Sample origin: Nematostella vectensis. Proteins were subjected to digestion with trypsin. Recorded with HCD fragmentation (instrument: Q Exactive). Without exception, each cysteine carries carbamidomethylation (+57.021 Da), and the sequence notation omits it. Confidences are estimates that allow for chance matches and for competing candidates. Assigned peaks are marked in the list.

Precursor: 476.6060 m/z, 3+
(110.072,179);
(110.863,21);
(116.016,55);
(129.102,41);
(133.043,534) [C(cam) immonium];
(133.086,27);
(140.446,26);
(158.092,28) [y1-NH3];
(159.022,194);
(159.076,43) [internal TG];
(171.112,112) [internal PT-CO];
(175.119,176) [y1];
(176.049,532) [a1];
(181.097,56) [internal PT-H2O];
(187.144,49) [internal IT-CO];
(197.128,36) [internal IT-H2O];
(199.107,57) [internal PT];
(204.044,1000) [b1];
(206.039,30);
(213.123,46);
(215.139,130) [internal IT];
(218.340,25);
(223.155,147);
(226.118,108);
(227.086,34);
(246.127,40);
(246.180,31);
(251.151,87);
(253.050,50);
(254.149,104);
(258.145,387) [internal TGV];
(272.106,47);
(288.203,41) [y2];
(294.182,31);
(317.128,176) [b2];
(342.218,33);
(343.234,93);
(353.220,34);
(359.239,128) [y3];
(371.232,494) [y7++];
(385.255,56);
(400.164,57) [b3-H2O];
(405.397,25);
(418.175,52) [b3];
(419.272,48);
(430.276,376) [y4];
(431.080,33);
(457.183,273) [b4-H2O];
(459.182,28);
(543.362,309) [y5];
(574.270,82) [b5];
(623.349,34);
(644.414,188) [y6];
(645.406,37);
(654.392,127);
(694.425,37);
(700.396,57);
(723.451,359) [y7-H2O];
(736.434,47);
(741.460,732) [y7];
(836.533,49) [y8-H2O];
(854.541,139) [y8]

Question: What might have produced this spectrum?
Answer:
- [Carbamyl]-CITGVLPTLAALR, probability 90%

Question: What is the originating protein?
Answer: Vitellogenin (NEMVEDRAFT_v1g205229, A7S177), residues 1079 to 1091.

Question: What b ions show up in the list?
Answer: b1, b2, b3 and b5.